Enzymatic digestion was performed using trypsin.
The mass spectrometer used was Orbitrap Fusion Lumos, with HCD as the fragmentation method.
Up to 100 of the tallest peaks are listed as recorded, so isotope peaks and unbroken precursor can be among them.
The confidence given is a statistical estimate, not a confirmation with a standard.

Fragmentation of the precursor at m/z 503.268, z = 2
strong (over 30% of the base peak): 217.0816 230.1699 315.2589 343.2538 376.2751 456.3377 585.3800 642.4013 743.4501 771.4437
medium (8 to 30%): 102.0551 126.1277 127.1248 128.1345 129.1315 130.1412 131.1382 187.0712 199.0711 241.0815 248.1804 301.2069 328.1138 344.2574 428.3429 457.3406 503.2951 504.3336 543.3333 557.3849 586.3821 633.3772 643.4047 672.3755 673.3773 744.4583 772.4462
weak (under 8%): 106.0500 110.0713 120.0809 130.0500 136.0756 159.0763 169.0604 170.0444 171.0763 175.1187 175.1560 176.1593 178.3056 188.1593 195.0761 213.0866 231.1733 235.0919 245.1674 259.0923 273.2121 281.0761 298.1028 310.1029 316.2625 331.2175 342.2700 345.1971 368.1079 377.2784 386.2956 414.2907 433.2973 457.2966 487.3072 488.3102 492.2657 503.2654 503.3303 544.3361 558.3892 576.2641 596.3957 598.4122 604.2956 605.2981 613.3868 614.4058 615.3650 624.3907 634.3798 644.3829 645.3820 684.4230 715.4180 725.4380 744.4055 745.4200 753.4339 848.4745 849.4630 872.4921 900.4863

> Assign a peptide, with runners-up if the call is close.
{"(+229.16)-LLEGEES": 0.95}

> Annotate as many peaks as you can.
102.0551: imm(E); 106.0500: y1; 126.1277: tag reporter; 127.1248: tag reporter; 128.1345: tag reporter; 129.1315: tag reporter; 130.1412: tag reporter; 131.1382: tag reporter; 159.0763: internal-EG-CO; 169.0604: internal-EG-H2O; 187.0712: internal-EG; 217.0816: y2-H2O; 230.1699: whole tag; 231.1733: whole tag 13C; 235.0919: y2; 241.0815: internal-EE-H2O; 259.0923: internal-EE; 315.2589: a1; 316.2625: a1 13C; 343.2538: b1; 344.2574: b1 13C; 428.3429: a2; 456.3377: b2; 457.3406: b2 13C; 503.2654: prec(2+); 557.3849: a3; 558.3892: a3 13C; 585.3800: b3; 586.3821: b3 13C; 614.4058: a4; 624.3907: b4-H2O; 642.4013: b4; 643.4047: b4 13C; 743.4501: a5; 744.4583: a5 13C; 753.4339: b5-H2O; 771.4437: b5; 772.4462: b5 13C; 872.4921: a6; 900.4863: b6